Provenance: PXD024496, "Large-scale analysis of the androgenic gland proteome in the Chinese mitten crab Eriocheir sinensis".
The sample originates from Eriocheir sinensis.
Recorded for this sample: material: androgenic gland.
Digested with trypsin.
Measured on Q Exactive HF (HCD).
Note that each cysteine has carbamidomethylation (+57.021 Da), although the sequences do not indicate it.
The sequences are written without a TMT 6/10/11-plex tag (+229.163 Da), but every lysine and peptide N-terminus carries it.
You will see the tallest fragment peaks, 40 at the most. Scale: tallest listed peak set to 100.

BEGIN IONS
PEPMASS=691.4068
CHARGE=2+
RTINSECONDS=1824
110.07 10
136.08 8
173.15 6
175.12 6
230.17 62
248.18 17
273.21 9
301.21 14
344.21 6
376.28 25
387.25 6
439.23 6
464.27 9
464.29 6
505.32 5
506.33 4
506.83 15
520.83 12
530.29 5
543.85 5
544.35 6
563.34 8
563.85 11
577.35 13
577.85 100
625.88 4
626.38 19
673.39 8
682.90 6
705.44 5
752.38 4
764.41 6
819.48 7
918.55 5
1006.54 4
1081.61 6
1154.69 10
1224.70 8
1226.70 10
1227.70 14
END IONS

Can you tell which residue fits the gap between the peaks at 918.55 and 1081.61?
The spacing of 163.06 matches tyrosine (Y), whose residue mass is 163.06.

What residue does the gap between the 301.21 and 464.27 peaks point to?
A gap of 163.06 fits tyrosine (Y), residue mass 163.06.

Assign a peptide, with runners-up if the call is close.
AYVNSIEK, probability 0.99

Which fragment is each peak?
136.08 (Y immonium) | 230.17 (cleaved tag) | 273.21 (a1+) | 301.21 (b1+) | 344.21 (y4-H2O++) | 376.28 (y1+) | 464.27 (b2+) | 505.32 (y2+) | 563.34 (b3+) | 682.90 (parent-NH3++) | 705.44 (y4+) | 764.41 (b5+) | 819.48 (y5+) | 918.55 (y6+) | 1006.54 (b7+) | 1081.61 (y7+)

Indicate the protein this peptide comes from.
glutamate dehydrogenase [NAD(P)(+)] (G3M5H4), residues 544 to 551.